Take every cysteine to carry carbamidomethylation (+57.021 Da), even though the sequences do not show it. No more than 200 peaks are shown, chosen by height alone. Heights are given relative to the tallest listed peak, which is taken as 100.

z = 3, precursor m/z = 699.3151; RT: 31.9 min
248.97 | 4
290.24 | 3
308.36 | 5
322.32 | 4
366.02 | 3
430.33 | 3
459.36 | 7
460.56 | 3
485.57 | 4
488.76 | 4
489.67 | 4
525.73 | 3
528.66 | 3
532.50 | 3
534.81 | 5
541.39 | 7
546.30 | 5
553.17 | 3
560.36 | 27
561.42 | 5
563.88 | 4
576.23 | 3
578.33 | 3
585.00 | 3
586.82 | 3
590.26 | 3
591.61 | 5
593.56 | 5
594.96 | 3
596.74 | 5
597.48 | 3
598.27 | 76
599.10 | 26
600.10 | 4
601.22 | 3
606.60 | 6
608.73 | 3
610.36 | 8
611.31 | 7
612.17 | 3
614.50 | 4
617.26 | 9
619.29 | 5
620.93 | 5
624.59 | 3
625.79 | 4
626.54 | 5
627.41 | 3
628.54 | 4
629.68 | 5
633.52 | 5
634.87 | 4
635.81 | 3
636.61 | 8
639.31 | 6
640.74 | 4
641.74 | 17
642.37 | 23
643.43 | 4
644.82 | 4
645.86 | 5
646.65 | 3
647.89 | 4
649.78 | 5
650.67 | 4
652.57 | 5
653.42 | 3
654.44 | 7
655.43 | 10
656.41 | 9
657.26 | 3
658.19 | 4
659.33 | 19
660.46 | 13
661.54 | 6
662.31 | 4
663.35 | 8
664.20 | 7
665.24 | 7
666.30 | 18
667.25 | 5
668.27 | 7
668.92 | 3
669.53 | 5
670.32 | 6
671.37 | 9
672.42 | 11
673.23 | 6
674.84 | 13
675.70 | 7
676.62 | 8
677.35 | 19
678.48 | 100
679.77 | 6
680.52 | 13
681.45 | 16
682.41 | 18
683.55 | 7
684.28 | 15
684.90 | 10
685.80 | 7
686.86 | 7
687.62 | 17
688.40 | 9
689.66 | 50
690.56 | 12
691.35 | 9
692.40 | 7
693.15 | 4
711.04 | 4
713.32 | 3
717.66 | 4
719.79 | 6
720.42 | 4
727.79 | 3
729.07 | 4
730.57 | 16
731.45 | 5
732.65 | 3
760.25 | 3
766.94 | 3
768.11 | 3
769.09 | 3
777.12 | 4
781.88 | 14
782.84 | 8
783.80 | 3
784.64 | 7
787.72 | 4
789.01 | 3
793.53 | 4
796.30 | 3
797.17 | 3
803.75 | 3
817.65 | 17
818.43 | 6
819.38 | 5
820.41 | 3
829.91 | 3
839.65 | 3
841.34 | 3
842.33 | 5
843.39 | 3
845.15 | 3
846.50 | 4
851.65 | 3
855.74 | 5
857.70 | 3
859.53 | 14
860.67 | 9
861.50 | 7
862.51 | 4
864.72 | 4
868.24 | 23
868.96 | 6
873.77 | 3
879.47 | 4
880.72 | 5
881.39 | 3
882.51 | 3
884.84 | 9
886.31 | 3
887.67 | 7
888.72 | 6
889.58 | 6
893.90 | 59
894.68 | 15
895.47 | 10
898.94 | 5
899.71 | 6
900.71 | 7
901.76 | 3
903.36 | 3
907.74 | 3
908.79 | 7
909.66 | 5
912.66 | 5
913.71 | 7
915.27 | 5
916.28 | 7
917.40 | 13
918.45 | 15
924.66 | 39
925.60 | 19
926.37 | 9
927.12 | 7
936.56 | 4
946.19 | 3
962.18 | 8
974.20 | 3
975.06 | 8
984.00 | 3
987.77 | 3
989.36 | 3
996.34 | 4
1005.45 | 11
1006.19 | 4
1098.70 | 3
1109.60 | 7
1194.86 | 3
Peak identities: 322.32 y2+ +FR, 459.36 y3+ +H, 560.36 y4+ +T, 659.33 y5+ +V, 730.57 y6+ +A, 859.53 y7+ +E, 781.88 y12++, 817.65 y13++ +A, 868.24 y14++ +T, 924.66 y15++ +L, 671.37 b6+, 1109.60 b9+ +DCY, 642.37 y5-NH3+, 610.36 b10-H2O++, 674.84 b11-H2O++, 561.42 y4+ 13C, 643.43 y5-NH3+ 13C, 731.45 y6+ 13C, 860.67 y7+ 13C
Proposed peptide: TM[Oxidation]LTAHDCYQEAVTHFR
Probability: 99%
PTMs: oxidation on M2; Theoretical neutral mass: 2094.9251 Da; Precursor error: -0.8 ppm; Explained intensity: 17%; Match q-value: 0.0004; Protein: Legumain (Lgmn, O89017); Residues: 373-389; Species: Mus musculus; Order not fixed by the main ion series: T1-M2, D7-Y9, F16-R17

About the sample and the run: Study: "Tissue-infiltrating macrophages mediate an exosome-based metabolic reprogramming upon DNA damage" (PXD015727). The specimen is from Mus musculus. Sample conditions: run type: fraction series; material: bone marrow-derived macrophage conditioned medium; medium: serum-free medium; time: 24 hours culture; extract: SDS-PAGE gel slices, in-gel trypsin digest. Peptides were produced with trypsin as the protease. Acquired on LTQ Orbitrap. Fragment masses are of low resolution, good to about 0.5 m/z.